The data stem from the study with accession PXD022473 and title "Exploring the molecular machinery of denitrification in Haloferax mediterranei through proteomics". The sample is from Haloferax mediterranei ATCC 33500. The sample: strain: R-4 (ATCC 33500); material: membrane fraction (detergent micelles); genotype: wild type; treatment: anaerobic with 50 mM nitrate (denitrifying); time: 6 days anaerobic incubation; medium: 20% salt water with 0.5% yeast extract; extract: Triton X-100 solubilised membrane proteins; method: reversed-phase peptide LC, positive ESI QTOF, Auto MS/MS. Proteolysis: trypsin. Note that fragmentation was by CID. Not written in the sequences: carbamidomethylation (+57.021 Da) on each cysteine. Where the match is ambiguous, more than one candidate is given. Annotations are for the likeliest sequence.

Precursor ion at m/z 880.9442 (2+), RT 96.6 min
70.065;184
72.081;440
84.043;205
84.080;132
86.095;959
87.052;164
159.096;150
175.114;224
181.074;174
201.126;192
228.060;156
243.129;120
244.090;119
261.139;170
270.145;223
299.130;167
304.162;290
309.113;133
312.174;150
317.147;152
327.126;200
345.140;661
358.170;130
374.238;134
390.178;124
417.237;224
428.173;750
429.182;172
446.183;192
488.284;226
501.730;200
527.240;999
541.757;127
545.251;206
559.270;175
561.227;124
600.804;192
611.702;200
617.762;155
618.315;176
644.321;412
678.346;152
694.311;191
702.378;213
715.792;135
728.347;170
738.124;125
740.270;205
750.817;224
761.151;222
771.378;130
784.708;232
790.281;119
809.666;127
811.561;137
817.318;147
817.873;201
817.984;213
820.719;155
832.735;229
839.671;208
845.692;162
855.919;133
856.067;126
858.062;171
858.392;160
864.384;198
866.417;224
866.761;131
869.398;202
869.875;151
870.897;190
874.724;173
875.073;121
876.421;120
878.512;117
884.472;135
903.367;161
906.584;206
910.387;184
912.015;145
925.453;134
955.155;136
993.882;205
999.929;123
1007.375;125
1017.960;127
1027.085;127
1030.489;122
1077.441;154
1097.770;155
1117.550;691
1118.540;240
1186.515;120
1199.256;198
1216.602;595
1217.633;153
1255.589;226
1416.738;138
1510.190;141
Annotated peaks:
y2 +ER 304.162
y4 +AL 488.284
y6 +VD 702.378
y10 1117.550
y10²⁺ 559.270
y11 +V 1216.602
y13 +TV 1416.738
b3 +[Carbamyl]-DSV 345.140
b4 +T 446.183
b5 +V 545.251
b6 +V 644.321
b2-H2O 228.060
b3-H2O 327.126
b4-H2O 428.173
b5-H2O 527.240
b12-H2O 1255.589
a3 317.147
V immonium 72.081
L/I immonium 86.095
What it could be: {"[Carbamyl]-DSVTVVSNDVVDALER": 0.40}